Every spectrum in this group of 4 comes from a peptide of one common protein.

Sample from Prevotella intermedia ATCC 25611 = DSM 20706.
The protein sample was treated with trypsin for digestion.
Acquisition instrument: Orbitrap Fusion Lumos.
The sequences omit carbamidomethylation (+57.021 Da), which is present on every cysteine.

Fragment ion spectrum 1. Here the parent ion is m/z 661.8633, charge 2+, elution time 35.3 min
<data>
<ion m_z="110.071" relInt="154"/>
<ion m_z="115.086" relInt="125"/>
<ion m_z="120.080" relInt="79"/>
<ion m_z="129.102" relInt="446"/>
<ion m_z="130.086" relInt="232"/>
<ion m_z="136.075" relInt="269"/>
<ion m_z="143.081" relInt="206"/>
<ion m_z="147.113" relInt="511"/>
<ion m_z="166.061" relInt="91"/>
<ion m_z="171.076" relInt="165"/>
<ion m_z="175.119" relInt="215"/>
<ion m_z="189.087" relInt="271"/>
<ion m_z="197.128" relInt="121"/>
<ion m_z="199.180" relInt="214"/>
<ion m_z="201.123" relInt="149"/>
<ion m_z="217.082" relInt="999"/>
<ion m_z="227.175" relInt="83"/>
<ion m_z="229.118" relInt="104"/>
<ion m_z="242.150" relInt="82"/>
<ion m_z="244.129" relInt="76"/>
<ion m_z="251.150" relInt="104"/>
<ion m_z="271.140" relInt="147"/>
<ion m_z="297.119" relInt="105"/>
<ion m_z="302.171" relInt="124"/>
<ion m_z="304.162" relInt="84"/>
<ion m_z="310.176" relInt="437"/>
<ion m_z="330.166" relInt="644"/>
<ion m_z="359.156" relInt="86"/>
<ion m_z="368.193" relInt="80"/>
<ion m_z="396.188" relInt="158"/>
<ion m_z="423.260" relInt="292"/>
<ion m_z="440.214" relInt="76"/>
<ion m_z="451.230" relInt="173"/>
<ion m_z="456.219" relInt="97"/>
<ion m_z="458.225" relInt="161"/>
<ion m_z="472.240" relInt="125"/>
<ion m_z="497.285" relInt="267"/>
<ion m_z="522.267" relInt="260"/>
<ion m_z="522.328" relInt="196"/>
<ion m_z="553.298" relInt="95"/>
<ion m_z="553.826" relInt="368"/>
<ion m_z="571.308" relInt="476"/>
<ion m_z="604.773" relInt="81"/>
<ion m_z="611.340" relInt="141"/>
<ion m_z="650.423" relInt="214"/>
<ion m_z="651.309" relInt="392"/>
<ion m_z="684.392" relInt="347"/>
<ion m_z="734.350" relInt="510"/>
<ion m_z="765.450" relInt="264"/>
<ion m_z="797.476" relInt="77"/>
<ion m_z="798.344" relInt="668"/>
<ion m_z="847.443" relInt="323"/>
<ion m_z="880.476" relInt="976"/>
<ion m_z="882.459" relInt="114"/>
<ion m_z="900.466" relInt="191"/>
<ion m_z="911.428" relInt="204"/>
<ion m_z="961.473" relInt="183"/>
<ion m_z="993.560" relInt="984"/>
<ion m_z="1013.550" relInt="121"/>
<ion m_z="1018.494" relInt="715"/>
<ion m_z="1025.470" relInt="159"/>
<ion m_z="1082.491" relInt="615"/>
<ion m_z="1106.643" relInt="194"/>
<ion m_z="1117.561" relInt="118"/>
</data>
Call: TDILDDKVLYK
Probability correct: 0.99
Labelled peaks: 147.11 (y(1)); 310.18 (y(2)); 423.26 (y(3)); 522.33 (y(4)); 650.42 (y(5)); 765.45 (y(6)); 880.48 (y(7)); 993.56 (y(8)); 497.29 (y(8)++); 1106.64 (y(9)); 553.83 (y(9)++); 611.34 (y(10)++); 217.08 (b(2)); 330.17 (b(3)); 900.47 (b(8)); 1013.55 (b(9)); 129.10 (y(1)-H2O); 130.09 (y(1)-NH3); 882.46 (b(8)-H2O); 189.09 (a(2)); 302.17 (a(3)); 199.18 (internal IL-CO); 201.12 (internal DI-CO); 227.18 (internal IL); 229.12 (internal DI); 244.13 (internal DK); 359.16 (internal DDK); 458.23 (internal DDKV); 472.24 (internal LDDK); 136.08 (imm Y)
Probable second peptide in the scan: AAVGNIM(+15.99)EAFER, 2+, precursor 662.32. Ions: 143.08 (b(2)); 175.12 (y(1)); 242.15 (b(3)); 304.16 (y(2)); 451.23 (y(3)); 522.27 (y(4)); 651.31 (y(5)); 798.34 (y(6)); 911.43 (y(7)); 1025.47 (y(8)); 1082.49 (y(9))

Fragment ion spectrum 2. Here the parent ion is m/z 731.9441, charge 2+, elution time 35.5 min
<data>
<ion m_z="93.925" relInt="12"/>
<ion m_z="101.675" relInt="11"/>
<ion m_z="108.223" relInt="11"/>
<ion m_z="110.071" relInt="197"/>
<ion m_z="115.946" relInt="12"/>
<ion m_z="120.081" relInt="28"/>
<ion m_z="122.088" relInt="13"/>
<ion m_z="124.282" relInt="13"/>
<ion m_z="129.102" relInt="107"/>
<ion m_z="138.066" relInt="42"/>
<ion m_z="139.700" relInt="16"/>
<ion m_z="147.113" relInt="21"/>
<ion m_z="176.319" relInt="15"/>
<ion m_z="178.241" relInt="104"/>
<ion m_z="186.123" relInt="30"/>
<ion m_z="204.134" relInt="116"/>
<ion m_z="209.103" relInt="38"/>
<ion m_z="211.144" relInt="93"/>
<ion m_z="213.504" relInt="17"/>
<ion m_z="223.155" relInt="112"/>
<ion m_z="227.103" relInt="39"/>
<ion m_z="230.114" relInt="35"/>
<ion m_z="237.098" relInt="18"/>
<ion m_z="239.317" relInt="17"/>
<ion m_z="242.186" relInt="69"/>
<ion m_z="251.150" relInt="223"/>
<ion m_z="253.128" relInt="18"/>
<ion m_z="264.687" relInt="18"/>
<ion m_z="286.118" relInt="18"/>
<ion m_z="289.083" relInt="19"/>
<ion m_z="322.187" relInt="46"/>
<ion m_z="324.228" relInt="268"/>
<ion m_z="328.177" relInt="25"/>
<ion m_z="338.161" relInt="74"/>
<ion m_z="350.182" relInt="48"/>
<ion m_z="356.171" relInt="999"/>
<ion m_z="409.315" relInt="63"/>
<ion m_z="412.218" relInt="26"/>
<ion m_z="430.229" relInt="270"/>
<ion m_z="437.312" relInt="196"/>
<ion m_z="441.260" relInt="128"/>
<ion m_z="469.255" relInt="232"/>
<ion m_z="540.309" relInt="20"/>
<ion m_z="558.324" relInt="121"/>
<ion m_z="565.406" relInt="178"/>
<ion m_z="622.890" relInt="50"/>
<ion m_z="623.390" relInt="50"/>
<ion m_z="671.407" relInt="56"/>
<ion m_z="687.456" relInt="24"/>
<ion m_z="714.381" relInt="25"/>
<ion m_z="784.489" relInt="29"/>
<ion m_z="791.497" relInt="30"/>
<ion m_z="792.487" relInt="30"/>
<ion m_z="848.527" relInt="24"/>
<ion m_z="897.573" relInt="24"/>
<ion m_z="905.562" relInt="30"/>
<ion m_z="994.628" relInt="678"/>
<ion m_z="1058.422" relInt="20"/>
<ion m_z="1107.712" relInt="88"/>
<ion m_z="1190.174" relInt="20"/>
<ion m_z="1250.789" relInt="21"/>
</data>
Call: FAHLPLLLKPEGK
Probability correct: 0.99
Labelled peaks: 147.11 (y(1)); 204.13 (y(2)); 430.23 (y(4)); 558.32 (y(5)); 671.41 (y(6)); 784.49 (y(7)); 897.57 (y(8)); 994.63 (y(9)); 1107.71 (y(10)); 622.89 (y(11)++); 356.17 (b(3)); 469.26 (b(4)); 905.56 (b(8)); 129.10 (y(1)-H2O); 186.12 (y(2)-H2O); 412.22 (y(4)-H2O); 540.31 (y(5)-H2O); 338.16 (b(3)-H2O); 328.18 (a(3)); 441.26 (a(4)); 209.10 (internal AH); 211.14 (internal LP); 223.16 (internal HL-CO); 227.10 (internal PE); 242.19 (internal LK); 251.15 (internal HL); 322.19 (internal AHL); 324.23 (internal LPL); 437.31 (internal LPLL); 565.41 (internal PLLLK); 110.07 (imm H); 120.08 (imm F); 623.39 (y(11)++ 13C)

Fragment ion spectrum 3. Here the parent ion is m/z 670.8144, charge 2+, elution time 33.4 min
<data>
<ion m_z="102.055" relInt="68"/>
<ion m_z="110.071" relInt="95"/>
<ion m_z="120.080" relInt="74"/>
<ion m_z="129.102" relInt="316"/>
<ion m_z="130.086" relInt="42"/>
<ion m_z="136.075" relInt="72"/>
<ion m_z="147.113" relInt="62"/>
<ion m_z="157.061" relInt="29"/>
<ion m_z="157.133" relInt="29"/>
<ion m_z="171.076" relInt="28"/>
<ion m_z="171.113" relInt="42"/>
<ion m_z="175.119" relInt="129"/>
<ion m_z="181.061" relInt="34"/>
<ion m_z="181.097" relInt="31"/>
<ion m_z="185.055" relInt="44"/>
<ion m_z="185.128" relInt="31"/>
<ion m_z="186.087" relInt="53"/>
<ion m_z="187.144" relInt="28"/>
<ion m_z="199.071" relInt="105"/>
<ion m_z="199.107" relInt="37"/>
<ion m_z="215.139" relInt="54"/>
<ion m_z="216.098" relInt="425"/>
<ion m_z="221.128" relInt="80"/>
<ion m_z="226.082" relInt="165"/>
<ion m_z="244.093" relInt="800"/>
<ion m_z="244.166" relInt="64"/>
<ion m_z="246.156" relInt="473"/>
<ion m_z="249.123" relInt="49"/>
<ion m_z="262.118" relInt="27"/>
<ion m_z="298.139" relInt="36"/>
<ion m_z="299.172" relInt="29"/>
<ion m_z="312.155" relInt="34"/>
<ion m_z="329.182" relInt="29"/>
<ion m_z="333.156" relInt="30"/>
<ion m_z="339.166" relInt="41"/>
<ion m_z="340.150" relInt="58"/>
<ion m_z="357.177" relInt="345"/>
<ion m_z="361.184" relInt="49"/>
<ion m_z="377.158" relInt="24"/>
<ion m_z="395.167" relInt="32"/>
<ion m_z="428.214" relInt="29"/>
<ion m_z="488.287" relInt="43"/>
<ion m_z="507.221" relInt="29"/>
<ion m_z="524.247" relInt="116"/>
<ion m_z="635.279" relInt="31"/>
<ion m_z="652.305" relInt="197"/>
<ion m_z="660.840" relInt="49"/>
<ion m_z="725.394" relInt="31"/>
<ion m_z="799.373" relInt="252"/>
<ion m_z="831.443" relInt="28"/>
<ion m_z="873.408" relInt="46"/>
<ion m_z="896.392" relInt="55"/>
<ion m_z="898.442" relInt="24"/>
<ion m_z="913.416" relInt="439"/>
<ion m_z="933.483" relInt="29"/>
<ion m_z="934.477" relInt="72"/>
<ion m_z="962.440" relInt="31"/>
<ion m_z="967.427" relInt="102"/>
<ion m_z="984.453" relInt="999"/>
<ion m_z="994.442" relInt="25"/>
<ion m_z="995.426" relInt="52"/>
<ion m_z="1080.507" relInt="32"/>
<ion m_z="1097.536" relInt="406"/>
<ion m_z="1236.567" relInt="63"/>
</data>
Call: NEIANFQYDAR
Probability correct: 0.99
Labelled peaks: 175.12 (y(1)); 246.16 (y(2)); 361.18 (y(3)); 524.25 (y(4)); 652.31 (y(5)); 799.37 (y(6)); 913.42 (y(7)); 984.45 (y(8)); 1097.54 (y(9)); 244.09 (b(2)); 357.18 (b(3)); 428.21 (b(4)); 507.22 (y(4)-NH3); 635.28 (y(5)-NH3); 896.39 (y(7)-NH3); 967.43 (y(8)-NH3); 1080.51 (y(9)-NH3); 226.08 (b(2)-H2O); 339.17 (b(3)-H2O); 340.15 (b(3)-NH3); 962.44 (b(8)-H2O); 216.10 (a(2)); 329.18 (a(3)); 157.13 (internal IA-CO); 185.13 (internal IA); 186.09 (internal AN); 262.12 (internal NF); 299.17 (internal IAN); 333.16 (internal ANF); 102.06 (imm E); 120.08 (imm F); 136.08 (imm Y)

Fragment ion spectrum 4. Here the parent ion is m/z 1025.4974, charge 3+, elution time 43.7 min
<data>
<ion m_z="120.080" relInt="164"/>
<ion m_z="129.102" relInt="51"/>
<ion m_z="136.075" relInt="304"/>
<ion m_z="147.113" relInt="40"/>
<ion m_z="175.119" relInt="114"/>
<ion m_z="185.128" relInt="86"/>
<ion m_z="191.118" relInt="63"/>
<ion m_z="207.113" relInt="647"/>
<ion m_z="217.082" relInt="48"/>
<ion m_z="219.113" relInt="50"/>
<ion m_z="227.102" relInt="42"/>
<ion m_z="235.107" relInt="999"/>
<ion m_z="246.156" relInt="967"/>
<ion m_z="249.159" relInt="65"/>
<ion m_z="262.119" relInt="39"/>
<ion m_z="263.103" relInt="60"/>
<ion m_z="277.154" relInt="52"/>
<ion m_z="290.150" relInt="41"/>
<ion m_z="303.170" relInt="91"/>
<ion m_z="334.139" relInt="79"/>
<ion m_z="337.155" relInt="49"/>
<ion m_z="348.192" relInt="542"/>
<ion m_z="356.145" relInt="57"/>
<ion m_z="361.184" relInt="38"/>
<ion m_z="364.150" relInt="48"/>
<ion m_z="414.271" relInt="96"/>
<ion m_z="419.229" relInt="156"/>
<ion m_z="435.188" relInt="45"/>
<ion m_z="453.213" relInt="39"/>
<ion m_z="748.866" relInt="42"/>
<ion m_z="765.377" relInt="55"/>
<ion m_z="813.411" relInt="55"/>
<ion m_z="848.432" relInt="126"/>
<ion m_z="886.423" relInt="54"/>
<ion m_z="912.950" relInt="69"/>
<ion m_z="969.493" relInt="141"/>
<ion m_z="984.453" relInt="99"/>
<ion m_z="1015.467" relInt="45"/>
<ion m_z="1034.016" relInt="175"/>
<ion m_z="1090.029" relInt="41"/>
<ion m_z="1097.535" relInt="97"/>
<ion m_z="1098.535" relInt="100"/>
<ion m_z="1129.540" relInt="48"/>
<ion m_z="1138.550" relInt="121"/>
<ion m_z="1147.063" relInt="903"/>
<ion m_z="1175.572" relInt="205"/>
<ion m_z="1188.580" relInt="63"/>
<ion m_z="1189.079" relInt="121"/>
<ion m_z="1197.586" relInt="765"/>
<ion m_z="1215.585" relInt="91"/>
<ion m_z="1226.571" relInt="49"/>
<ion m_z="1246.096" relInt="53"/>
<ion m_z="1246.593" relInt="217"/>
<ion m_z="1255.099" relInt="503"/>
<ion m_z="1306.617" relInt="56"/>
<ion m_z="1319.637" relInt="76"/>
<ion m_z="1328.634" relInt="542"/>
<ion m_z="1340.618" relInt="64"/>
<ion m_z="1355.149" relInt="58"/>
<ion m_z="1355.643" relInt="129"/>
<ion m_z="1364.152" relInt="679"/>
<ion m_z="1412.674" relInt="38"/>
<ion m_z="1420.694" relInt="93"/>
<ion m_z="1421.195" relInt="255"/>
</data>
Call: AYIAFDTPEELEAKRNEIANFQYDAR
Probability correct: 0.99
Labelled peaks: 175.12 (y(1)); 246.16 (y(2)); 361.18 (y(3)); 984.45 (y(8)); 1097.54 (y(9)); 1226.57 (y(10)); 1340.62 (y(11)); 748.87 (y(12)++); 848.43 (y(14)++); 912.95 (y(15)++); 969.49 (y(16)++); 1034.02 (y(17)++); 1098.54 (y(18)++); 1147.06 (y(19)++); 1197.59 (y(20)++); 1255.10 (y(21)++); 1328.63 (y(22)++); 1364.15 (y(23)++); 1420.69 (y(24)++); 235.11 (b(2)); 348.19 (b(3)); 419.23 (b(4)); 1090.03 (y(18)-NH3++); 1188.58 (y(20)-H2O++); 1189.08 (y(20)-NH3++); 1246.10 (y(21)-H2O++); 1246.59 (y(21)-NH3++); 1319.64 (y(22)-H2O++); 1355.15 (y(23)-H2O++); 1355.64 (y(23)-NH3++); 207.11 (a(2)); 185.13 (internal IA); 191.12 (internal AF-CO); 217.08 (internal DT); 219.11 (internal AF); 227.10 (internal PE); 249.16 (internal YI-CO); 262.12 (internal NF); 263.10 (internal FD); 277.15 (internal YI); 334.14 (internal AFD); 356.15 (internal PEE); 364.15 (internal FDT); 435.19 (internal AFDT); 120.08 (imm F); 136.08 (imm Y); 1421.20 (y(24)++ 13C)

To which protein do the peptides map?
Glutamate--tRNA ligase (gltX, A0A2A6EF76).

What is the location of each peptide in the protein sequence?
AYIAFDTPEELEAKRNEIANFQYDAR (106-131), NEIANFQYDAR (121-131), TDILDDKVLYK (183-193), FAHLPLLLKPEGK (246-258).

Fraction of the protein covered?
The coverage comes to 50 of 505 residues, or 10%.